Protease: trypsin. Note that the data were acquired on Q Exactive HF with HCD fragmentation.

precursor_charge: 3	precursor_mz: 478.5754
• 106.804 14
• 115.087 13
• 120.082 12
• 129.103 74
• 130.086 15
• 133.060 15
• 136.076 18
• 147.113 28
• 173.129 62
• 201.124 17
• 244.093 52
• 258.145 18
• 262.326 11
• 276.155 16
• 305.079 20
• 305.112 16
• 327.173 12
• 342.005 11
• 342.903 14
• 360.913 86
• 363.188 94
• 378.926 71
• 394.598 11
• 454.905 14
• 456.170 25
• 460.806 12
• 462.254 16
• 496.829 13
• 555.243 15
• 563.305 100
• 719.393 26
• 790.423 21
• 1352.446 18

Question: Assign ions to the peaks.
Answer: {"563.31": "y5", "363.19": "y3", "129.10": "y1-H2O", "173.13": "int. TV-CO", "244.09": "b2", "147.11": "y1", "719.39": "y7", "456.17": "b4-H2O", "790.42": "y8", "258.15": "y2-H2O", "201.12": "int. TV", "276.16": "y2", "462.25": "y4", "130.09": "y1-NH3", "555.24": "b5-H2O"}

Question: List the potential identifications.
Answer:
1) DQETVAAGVTVSEK (confident)

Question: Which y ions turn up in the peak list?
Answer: y1, y2, y3, y4, y5, y7 and y8.